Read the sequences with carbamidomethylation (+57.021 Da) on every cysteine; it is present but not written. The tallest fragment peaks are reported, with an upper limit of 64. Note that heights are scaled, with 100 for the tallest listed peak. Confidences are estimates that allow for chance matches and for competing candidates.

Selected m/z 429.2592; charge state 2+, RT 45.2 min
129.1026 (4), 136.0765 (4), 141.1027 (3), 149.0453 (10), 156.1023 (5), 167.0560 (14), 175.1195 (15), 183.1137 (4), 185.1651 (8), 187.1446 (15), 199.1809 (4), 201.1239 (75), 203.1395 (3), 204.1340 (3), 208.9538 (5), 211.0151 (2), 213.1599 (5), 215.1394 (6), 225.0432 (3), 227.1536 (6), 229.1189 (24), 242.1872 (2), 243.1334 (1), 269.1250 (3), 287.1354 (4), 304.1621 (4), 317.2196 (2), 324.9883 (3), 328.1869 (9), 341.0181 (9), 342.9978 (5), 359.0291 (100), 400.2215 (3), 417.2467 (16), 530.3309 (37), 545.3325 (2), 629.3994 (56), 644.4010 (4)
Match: DIVLIER
Assignment confidence: 99%
Share of listed intensity explained: 55%
Cleavages seen: 5 of 6
From protein: DNA repair protein RecN (recN, Q57C88)
Location: 9-15
Observed mass: 856.504 Da
Fragment assignments:
mz,ion
201.1239,a2
629.3994,y5
530.3309,y4
229.1189,b2
417.2467,y3
175.1195,y1
328.1869,b3
185.1651,int(IV-CO)
215.1394,int(IE-CO)
213.1599,int(IV)
304.1621,y2
287.1354,y2-NH3
400.2215,y3-NH3
243.1334,int(IE)

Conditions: The biological material was derived from Brucella abortus. Sample conditions: strain: 104-M; material: cells. Digested with trypsin. Spectrometer: Q Exactive.